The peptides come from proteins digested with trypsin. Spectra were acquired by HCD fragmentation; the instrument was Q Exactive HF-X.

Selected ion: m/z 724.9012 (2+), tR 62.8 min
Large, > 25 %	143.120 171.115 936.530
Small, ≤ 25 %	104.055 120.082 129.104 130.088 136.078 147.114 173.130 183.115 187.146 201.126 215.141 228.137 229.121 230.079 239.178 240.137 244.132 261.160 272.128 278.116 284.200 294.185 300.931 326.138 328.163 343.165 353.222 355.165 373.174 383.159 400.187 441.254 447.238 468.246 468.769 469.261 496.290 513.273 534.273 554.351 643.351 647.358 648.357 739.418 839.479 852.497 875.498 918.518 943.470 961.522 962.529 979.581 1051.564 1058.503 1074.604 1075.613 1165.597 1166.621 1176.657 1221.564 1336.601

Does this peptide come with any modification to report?
Yes. Mods: deamidation on N7.

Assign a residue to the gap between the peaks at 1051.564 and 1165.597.
Spacing 114.033 -> asparagine (N), residue mass 114.043.

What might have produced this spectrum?
1. GLLNDPN[+0.9840]GLIFFK: strong

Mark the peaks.
- y1, 147.114
- y2, 294.185
- y3, 441.254
- y7, 839.479
- y8, 936.530
- y8++, 468.769
- y9, 1051.564
- y10, 1165.597
- b2, 171.115
- b3, 284.200
- b5, 513.273
- y1-H2O, 129.104
- y1-NH3, 130.088
- a2, 143.120
- int LN, 228.137
- int ND, 230.079
- int LND, 343.165
- int PN[+0.9840]GLIF, 643.351
- imm(F), 120.082